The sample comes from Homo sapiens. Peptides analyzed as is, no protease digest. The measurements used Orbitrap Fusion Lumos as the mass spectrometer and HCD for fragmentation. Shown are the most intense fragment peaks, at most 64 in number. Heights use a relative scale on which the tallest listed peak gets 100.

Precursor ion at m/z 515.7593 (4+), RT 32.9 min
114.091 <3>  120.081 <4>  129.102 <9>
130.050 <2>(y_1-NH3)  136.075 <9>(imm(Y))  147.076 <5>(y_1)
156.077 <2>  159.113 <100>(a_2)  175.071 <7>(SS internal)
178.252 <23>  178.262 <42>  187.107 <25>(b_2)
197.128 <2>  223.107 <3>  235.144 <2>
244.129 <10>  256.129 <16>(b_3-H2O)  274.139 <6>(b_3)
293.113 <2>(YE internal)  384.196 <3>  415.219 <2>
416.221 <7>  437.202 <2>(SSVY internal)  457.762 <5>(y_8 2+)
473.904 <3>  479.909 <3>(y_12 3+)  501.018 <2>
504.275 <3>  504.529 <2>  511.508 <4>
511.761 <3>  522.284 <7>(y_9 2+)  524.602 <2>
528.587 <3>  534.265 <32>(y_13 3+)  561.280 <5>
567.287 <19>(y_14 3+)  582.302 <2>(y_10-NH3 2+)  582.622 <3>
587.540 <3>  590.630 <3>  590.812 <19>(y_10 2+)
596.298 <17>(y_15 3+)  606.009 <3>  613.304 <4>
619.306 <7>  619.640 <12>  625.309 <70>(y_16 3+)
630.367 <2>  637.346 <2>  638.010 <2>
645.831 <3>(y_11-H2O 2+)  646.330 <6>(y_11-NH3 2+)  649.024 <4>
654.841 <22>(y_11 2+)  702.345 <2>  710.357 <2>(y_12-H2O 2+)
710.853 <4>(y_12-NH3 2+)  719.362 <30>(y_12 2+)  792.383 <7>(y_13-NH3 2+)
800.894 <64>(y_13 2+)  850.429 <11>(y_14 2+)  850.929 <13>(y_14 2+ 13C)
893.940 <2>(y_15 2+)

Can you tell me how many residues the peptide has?
The peptide has 18 residues.

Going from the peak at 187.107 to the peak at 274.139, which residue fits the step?
The peaks are 87.032 apart, matching serine (S) with residue mass 87.032.

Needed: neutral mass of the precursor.
(m/z − 1.00728) × 4 = 2059.008 Da.

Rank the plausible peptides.
SVSSVYEQHESTPLRGRQ
Assignment confidence: 0.99

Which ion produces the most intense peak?
The peak at m/z 159.113 is the ion a_2, which here means the first 2 residues (SV), charge 1+, minus CO.

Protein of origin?
Fibronectin (FN1, P02751), residues 1428 to 1445.